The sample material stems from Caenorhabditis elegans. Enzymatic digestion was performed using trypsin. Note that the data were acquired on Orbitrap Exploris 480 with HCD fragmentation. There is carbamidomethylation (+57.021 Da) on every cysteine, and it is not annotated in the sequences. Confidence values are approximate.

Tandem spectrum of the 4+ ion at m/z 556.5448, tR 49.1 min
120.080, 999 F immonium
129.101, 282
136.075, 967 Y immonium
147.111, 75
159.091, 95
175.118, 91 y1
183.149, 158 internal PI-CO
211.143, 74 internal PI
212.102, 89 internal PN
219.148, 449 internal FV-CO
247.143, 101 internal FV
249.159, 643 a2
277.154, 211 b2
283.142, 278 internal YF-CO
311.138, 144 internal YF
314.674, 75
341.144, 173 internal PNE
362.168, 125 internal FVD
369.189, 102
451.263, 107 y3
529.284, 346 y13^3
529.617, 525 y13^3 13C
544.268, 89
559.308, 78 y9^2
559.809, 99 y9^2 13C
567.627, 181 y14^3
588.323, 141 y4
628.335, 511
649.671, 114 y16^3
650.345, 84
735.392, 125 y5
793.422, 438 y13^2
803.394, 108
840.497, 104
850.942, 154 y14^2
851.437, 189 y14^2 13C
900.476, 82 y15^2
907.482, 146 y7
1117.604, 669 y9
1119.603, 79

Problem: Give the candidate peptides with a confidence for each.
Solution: IYFVDPNEKPITAFHYLR
How sure: almost certain
Other possibilities: n/a

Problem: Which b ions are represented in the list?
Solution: b2.

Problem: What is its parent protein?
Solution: YEATS domain-containing protein (gfl-1, Q21501), residues 94 to 111.

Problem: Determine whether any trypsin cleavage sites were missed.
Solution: It has none.